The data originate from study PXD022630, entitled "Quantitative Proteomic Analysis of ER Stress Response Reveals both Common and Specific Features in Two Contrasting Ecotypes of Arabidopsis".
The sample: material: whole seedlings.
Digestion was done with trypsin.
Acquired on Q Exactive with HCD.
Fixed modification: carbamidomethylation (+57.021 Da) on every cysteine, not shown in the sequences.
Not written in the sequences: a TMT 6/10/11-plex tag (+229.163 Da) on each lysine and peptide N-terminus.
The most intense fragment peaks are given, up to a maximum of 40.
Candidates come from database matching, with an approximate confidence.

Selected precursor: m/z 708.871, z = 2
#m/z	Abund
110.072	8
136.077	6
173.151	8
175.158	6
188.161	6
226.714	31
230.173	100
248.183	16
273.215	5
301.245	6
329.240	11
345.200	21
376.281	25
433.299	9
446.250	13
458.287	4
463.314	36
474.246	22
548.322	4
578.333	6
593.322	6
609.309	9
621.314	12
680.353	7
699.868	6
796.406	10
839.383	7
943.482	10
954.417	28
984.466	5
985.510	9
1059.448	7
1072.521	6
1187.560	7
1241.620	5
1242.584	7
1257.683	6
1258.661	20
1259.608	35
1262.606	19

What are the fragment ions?
y1 +K: 376.281
y2 +S: 463.314
y3 +D: 578.333
y5 +SM: 796.406
y6 +F: 943.482
y7 +E: 1072.521
b1 +D: 345.200
b2 +E: 474.246
b3 +F: 621.314
b5 +SM: 839.383
b6 +D: 954.417
a2: 446.250
a3: 593.322
p-H2O(2+): 699.868
cleaved tag: 230.173

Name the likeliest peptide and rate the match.
DEFSMDSK
Probability correct: 99%

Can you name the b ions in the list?
b1, b2, b3, b5 and b6.